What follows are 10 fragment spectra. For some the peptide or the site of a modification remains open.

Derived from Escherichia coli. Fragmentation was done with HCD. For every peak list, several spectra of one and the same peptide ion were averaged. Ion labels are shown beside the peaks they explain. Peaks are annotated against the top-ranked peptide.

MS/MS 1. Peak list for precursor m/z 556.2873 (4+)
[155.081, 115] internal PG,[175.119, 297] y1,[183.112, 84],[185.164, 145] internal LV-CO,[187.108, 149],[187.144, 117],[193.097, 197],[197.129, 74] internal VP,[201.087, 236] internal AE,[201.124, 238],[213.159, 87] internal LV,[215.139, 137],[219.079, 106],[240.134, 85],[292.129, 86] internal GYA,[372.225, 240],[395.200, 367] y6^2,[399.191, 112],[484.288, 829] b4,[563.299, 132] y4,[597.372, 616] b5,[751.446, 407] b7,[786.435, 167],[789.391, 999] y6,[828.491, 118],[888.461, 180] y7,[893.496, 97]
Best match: RLVDLPGYGYAEVPEEMKR
Confidence: 0.90
Modified residues: none; Theoretical neutral mass: 2221.1201 Da; Species: Escherichia coli

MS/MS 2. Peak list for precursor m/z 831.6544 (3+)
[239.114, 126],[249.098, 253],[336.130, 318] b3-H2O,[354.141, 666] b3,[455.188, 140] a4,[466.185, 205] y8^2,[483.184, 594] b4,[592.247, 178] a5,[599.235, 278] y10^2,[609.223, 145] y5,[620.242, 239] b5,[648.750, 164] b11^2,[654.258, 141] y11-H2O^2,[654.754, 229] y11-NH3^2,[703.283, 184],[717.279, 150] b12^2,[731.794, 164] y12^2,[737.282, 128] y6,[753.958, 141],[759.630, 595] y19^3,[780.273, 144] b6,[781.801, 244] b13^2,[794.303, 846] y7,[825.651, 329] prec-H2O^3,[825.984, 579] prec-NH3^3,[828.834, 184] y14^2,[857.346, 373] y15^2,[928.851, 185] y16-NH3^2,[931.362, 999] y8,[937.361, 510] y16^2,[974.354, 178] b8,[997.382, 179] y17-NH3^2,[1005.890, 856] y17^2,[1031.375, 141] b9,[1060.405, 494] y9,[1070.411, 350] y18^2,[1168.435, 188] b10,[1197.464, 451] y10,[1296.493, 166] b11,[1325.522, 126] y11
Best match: SEHEHC[Carbamidomethyl]GHGHQHEHGQC[Carbamidomethyl]C[Carbamidomethyl]GGR
Confidence: 0.99
Modified residues: carbamidomethylation on C6, carbamidomethylation on C17 and carbamidomethylation on C18; Theoretical neutral mass: 2491.9414 Da; Species: Escherichia coli

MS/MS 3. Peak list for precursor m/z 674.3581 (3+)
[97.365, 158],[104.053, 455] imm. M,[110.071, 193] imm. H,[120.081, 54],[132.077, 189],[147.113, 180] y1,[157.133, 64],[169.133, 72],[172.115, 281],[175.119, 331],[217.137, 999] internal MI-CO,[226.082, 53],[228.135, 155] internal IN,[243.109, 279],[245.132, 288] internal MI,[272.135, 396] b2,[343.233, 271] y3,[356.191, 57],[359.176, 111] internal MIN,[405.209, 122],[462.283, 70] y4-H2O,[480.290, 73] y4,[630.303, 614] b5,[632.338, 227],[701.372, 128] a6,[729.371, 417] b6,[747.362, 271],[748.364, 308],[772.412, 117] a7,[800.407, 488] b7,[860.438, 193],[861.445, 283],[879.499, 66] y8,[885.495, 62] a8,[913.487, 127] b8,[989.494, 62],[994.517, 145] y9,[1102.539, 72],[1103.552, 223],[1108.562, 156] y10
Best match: RN[Deamidated]MINVALNN[Deamidated]GTLQHPVK
Confidence: 0.80
Also possible: RNMIN[Deamidated]VALNN[Deamidated]GTLQHPVK [0.15]
These differ only in where the modification sits.
Species: Escherichia coli

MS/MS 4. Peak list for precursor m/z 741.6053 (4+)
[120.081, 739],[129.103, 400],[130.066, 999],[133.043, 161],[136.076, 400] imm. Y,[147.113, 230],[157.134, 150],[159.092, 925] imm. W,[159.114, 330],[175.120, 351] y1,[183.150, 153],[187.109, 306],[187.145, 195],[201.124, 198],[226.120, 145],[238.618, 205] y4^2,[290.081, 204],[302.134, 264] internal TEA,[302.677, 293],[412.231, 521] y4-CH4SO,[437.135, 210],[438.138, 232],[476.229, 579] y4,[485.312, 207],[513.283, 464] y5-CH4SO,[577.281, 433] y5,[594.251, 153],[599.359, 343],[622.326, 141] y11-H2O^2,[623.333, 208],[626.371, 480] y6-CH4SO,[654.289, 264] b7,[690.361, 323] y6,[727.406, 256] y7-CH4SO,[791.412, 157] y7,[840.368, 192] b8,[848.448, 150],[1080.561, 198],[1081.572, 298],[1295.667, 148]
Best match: SGTEAHAWYLDDKIDIGNWTITPGM[Oxidation]R
Confidence: 0.90
Modified residues: oxidation on M25; Theoretical neutral mass: 2962.3920 Da; Species: Escherichia coli

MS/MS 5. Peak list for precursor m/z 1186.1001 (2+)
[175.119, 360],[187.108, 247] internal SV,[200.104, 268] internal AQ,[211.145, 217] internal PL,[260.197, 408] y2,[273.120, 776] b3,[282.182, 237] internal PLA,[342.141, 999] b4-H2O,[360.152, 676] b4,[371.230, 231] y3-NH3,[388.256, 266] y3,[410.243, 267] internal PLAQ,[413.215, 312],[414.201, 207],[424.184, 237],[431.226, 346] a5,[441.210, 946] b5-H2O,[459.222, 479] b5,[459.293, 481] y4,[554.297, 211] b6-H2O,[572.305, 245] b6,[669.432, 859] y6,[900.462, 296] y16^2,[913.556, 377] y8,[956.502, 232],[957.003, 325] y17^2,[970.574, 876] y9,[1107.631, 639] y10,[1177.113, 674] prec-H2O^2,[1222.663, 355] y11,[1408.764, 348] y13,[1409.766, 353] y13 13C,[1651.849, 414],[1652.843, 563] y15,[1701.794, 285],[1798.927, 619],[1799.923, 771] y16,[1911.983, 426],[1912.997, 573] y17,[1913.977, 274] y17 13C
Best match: SGQSVIFN[Deamidated]ESVDHGPFPLAQLK
Confidence: 0.99
Modified residues: deamidation on N8; Theoretical neutral mass: 2370.1856 Da; Species: Escherichia coli

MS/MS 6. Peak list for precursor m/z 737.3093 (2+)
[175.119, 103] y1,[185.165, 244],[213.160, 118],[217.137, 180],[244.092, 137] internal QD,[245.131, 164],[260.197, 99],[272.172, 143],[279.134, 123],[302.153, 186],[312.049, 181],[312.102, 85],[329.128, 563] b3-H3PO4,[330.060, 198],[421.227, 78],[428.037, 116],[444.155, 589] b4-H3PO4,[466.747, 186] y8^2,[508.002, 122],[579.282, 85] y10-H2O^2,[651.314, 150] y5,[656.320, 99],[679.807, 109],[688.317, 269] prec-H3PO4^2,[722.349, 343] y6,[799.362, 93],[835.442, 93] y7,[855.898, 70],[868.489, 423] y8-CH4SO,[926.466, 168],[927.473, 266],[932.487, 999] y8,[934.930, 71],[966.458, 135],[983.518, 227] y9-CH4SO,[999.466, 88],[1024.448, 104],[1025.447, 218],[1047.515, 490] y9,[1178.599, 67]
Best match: S[Phospho]MQDPIADM[Oxidation]LTR
Confidence: 0.99
Modified residues: phosphorylation on S1 and oxidation on M9; Theoretical neutral mass: 1472.6041 Da; Species: Escherichia coli

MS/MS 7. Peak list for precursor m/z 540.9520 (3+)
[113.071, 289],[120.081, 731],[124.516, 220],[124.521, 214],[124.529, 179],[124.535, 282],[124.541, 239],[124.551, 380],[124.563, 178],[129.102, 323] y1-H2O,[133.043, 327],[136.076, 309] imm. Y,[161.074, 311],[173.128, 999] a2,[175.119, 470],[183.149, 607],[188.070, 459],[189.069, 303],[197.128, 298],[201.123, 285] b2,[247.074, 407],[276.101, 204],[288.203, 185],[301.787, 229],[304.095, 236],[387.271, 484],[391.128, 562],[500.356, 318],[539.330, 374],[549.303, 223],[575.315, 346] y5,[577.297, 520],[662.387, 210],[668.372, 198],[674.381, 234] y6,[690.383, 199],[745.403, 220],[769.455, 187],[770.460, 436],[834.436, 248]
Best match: SLPIYQGGMVNSQVK
Confidence: 0.60

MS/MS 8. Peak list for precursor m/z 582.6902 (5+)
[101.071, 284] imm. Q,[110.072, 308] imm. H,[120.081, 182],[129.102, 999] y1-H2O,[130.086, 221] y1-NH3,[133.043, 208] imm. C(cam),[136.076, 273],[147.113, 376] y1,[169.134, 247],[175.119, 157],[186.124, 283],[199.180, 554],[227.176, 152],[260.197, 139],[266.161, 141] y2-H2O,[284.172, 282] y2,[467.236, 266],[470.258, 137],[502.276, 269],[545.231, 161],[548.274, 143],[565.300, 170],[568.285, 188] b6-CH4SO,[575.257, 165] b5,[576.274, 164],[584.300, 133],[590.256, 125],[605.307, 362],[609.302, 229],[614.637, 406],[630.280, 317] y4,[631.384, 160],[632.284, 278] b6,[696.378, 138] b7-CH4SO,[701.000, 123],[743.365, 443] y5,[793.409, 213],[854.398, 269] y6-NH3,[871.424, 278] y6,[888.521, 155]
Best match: RM[Oxidation]EAAGKPTDKPN[Deamidated]LVC[Carbamidomethyl]GPVQIC[Carbamidomethyl]WHK
Confidence: 0.90
Modified residues: oxidation on M2, deamidation on N13, carbamidomethylation on C16 and carbamidomethylation on C22; Theoretical neutral mass: 2908.4146 Da

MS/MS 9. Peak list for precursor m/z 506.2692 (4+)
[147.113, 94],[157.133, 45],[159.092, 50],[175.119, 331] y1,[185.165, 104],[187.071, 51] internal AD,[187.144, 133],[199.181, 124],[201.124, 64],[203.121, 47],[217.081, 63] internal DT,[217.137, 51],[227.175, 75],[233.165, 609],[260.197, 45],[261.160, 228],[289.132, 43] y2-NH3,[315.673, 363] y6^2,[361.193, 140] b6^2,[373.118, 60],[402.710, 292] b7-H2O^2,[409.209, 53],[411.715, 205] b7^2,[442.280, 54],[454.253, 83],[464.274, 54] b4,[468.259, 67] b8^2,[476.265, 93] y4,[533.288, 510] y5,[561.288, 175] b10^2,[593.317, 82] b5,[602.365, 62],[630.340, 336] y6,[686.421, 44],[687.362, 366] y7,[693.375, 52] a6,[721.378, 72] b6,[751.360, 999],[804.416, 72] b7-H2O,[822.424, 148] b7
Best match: RHGLEQTIADTLGPGGIMR
Confidence: 0.99
Modified residues: none; Theoretical neutral mass: 2021.0476 Da; Species: Escherichia coli

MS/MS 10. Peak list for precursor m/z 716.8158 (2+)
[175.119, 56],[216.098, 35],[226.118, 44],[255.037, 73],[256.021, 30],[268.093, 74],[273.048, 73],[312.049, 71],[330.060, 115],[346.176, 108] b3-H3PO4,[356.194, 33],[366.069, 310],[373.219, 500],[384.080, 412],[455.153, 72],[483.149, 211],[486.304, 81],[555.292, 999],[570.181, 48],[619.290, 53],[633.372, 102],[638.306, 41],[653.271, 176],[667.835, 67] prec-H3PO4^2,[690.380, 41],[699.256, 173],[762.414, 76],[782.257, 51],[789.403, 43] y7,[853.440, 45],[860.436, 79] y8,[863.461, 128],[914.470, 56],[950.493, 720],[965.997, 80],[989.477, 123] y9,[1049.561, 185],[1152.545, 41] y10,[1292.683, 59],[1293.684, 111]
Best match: S[Phospho]LYEADLVDEAK
Confidence: 0.90
Modified residues: phosphorylation on S1; Theoretical neutral mass: 1431.6171 Da; Species: Escherichia coli